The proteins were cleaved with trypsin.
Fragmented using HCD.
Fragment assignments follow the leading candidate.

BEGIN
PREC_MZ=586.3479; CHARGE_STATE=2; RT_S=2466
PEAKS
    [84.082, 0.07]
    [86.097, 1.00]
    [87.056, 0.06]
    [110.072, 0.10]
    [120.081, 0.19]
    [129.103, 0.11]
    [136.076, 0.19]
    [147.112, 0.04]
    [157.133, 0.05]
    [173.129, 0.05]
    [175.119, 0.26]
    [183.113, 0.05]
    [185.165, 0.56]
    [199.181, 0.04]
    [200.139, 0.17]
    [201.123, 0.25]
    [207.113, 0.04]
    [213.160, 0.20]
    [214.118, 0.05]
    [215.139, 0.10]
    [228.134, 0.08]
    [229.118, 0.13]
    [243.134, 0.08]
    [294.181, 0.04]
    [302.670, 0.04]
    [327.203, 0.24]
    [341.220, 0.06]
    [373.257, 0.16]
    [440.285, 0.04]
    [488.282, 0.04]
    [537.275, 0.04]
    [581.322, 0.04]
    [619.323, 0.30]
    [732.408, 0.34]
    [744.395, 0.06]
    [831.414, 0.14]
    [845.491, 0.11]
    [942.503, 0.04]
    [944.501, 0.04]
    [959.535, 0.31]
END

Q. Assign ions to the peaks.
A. imm L/I = 86.097, imm N = 87.056, y1 = 175.119, a2 = 185.165, internal-NL-CO = 200.139, b2 = 213.160, internal-VN = 214.118, internal-NL = 228.134, b3 = 327.203, internal-NLI = 341.220, y3 = 373.257, b4 = 440.285, y4 = 488.282, y5 = 619.323, y6 = 732.408, y7 = 845.491, y8-NH3 = 942.503, y8 = 959.535

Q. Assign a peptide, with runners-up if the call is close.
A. LVNLIMDVVR (99%)

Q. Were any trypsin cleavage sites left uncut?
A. No, none.

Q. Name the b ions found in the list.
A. b2, b3 and b4.